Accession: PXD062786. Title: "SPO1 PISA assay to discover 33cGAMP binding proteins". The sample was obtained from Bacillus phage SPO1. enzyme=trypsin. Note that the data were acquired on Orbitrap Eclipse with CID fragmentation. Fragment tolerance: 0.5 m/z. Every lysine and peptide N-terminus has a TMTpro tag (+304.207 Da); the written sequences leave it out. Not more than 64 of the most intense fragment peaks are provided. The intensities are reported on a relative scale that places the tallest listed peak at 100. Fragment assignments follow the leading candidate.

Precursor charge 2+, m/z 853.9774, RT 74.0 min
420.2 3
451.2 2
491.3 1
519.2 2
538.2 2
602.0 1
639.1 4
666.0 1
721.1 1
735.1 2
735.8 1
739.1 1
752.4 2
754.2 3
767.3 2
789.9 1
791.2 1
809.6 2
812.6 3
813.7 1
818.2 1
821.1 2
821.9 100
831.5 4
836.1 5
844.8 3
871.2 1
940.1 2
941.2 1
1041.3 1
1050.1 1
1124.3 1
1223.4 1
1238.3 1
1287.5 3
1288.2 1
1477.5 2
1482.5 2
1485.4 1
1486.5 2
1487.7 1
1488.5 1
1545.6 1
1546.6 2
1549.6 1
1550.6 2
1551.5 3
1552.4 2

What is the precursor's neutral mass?
The expression (m/z − 1.00728) × 2 evaluates to 1705.940 Da.

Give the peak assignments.
451.2: y1+
538.2: y2+
639.1: y3+
1287.5: y9+
420.2: b1+
519.2: b2+
844.8: p-H2O++

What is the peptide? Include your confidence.
DVM[Oxidation]TSTLTSK
Confidence: 99%
Could also be: nothing close

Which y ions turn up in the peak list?
y1, y2, y3 and y9.

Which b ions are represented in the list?
b1 and b2.